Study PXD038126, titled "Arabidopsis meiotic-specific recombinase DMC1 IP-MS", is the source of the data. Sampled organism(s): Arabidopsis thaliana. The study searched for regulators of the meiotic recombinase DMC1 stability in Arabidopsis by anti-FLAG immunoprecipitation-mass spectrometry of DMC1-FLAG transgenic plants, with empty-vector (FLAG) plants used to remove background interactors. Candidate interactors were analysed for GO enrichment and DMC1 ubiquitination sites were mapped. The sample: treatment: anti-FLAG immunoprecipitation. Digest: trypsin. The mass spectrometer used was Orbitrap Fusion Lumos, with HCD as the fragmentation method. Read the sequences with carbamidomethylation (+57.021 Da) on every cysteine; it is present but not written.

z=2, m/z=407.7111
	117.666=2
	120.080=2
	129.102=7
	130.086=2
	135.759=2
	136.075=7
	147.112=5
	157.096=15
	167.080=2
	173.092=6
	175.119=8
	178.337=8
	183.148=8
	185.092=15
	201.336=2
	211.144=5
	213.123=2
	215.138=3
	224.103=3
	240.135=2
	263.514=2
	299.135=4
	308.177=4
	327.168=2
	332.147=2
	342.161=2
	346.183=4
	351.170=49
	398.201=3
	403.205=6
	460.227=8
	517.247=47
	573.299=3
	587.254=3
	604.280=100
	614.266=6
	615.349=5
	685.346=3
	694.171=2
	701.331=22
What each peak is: y1 = 175.119 | y4 = 346.183 | y5 = 403.205 | y6 = 460.227 | y7 = 517.247 | y8 = 604.280 | y9 = 701.331 | y9^2 = 351.170 | b2 = 211.144 | y8-NH3 = 587.254 | y9-H2O^2 = 342.161 | a2 = 183.148 | int. PS-CO = 157.096 | int. PS-H2O = 167.080 | int. PS = 185.092 | int. PSGG = 299.135
Suggested sequence: IPSGGGGGGR
Confidence in the match: confident
Next best: n/a
Modified residues: none | Calculated mass: 813.4093 Da | Bond coverage: 7 of 9 | Precursor neutral mass: 813.408 Da | Stretches of unproven order: none